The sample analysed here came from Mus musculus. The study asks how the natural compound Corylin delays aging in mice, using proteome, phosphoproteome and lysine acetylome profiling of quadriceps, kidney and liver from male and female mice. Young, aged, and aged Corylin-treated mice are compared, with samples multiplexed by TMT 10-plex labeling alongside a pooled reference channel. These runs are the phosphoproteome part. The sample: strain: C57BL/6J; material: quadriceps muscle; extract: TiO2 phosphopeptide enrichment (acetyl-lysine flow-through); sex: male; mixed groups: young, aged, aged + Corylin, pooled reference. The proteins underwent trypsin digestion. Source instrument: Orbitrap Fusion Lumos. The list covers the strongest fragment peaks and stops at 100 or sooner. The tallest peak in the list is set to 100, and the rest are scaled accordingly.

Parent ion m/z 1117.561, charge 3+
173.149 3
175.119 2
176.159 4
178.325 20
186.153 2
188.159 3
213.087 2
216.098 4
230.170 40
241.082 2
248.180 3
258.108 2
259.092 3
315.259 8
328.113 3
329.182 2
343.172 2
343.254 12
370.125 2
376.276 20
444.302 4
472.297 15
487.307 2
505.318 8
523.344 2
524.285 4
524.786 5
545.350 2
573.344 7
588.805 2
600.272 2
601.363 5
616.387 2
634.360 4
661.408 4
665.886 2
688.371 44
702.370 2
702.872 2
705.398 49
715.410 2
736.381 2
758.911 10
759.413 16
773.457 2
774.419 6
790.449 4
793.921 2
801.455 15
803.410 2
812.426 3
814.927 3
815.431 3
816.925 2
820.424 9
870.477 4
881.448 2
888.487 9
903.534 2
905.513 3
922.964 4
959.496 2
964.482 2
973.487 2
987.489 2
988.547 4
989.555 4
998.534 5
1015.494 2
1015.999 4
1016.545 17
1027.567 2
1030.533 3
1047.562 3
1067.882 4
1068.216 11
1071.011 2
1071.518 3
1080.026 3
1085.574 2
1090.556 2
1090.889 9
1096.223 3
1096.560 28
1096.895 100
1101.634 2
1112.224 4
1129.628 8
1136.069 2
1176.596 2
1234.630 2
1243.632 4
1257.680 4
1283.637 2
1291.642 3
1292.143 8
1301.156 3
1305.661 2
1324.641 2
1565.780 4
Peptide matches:
#1 [+229.1629]-LETDISQIQGEM[+15.9949]EDIVQEARN[+0.9840]AEEK[+229.1629], probability 99%
Modified residues: a TMT 6/10/11-plex tag on the N-terminus, oxidation on M12, deamidation on N21 and a TMT 6/10/11-plex tag on K25
Calculated monoisotopic mass: 3349.6601 Da
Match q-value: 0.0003
Precursor neutral mass: 3349.661 Da
Order not shown by the fragments: G10-D14, V16-Q17, A19-R20
Peaks accounted for:
216.098: int. SQ
230.170: cleaved tag
241.082: int. EE-H2O
258.108: int. QE
259.092: int. EE
315.259: a1
329.182: int. ISQ
343.172: int. ARN[+0.9840]
343.254: b1
376.276: y1
444.302: a2
472.297: b2
487.307: y2-H2O
505.318: y2
524.285: y7++
524.786: y7++ 13C
545.350: a3
573.344: b3
588.805: y8++
634.360: y3
688.371: b4
702.370: y10++
702.872: y10++ 13C
705.398: y4
758.911: y11++
759.413: y11++ 13C
773.457: a5
801.455: b5
820.424: y5
870.477: b6-H2O
888.487: b6
959.496: y6-NH3
988.547: a7
989.555: a7 13C
998.534: b7-H2O
1016.545: b7
1030.533: y7-NH3
1047.562: y7
1096.223: precursor-CH4SO+++
1101.634: a8
1129.628: b8
1176.596: y8
1257.680: b9